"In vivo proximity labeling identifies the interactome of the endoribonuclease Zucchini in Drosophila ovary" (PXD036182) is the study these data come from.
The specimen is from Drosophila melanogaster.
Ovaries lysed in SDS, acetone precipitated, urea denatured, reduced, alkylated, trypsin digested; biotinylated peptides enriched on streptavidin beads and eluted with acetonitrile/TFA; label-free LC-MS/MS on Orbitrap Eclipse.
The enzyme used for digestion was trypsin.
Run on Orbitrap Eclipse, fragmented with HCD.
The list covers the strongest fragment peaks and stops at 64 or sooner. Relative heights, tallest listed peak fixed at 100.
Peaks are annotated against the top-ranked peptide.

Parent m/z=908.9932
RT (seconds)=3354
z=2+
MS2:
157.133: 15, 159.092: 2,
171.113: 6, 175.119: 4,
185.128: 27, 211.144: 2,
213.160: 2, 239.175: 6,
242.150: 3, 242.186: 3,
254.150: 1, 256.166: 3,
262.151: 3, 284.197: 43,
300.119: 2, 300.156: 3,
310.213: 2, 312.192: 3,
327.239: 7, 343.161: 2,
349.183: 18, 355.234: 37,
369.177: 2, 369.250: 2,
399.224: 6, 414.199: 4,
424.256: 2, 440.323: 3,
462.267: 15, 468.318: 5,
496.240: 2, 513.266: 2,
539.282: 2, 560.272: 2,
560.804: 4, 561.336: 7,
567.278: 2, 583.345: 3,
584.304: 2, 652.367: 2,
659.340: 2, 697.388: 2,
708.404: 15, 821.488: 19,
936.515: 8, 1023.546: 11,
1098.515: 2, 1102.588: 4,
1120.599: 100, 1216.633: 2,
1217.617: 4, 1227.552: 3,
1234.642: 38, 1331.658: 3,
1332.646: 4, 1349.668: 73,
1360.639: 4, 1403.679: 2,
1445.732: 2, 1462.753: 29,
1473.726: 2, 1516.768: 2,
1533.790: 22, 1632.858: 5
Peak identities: 157.133 (a(2)), 171.113 (VA internal), 175.119 (y(1)), 185.128 (b(2)), 213.160 (IV internal), 262.151 (y(2)), 284.197 (b(3)), 300.119 (PSD internal), 300.156 (AID internal), 327.239 (a(4)), 343.161 (IDN internal), 349.183 (y(3)), 355.234 (b(4)), 399.224 (VAID internal), 414.199 (AIDN internal), 440.323 (a(5)), 462.267 (y(4)), 468.318 (b(5)), 560.272 (PSDIF internal), 560.804 (y(10)^2), 561.336 (y(5)), 583.345 (b(6)), 659.340 (PSDIFV internal), 697.388 (b(7)), 708.404 (y(6)), 821.488 (y(7)), 936.515 (y(8)), 1023.546 (y(9)), 1102.588 (y(10)-H2O), 1120.599 (y(10)), 1216.633 (y(11)-H2O), 1217.617 (y(11)-NH3), 1234.642 (y(11)), 1331.658 (y(12)-H2O), 1332.646 (y(12)-NH3), 1349.668 (y(12)), 1445.732 (y(13)-NH3), 1462.753 (y(13)), 1516.768 (y(14)-NH3), 1533.790 (y(14)), 1632.858 (y(15))
Likeliest peptide: AIVAIDNPSDIFVISSR [0.99]
Elemental formula: C81H133N21O26
Theoretical neutral mass: 1815.9731 Da
Error: -0.7 ppm
Share of listed intensity explained: 91%
Backbone bonds with an ion: 15 of 16
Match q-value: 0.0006
Residues the ladder does not order: A1-I2